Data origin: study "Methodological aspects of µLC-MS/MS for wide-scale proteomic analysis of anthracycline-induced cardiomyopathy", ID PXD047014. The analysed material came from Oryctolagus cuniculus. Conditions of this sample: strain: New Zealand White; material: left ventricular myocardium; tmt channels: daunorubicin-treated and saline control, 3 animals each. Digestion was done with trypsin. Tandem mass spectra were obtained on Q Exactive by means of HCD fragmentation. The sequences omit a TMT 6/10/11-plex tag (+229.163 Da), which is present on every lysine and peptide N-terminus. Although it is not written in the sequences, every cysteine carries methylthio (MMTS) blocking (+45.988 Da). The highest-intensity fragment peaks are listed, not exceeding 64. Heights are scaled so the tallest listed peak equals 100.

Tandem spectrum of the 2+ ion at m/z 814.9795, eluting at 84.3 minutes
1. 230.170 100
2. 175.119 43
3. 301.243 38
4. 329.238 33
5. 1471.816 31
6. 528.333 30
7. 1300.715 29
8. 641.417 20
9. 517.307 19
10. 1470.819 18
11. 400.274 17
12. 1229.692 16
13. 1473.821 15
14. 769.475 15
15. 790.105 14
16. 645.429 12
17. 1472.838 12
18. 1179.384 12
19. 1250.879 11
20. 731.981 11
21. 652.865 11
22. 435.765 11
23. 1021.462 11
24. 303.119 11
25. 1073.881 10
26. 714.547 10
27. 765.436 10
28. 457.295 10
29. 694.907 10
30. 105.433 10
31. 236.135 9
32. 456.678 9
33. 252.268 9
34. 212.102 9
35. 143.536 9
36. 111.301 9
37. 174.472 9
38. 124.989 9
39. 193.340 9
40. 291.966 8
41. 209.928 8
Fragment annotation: {"y_1": 175.12, "y_5": 517.31, "y_12": 1229.69, "y_13": 1300.72, "b_1": 329.24, "b_2": 400.27, "b_3": 457.30, "b_4": 528.33, "b_5": 641.42, "b_6": 769.48, "a_1": 301.24, "cleaved tag": 230.17}
Rank 1: VAGALQTIESALAR, firm
Elemental formula: C68[13C]4H126N19[15N]O22 | Precursor error: -1.0 ppm | From protein: FAD synthase (FLAD1, G1TWC9) | Protein positions: 283-296 | Species: Oryctolagus cuniculus | Observed mass: 1627.944 Da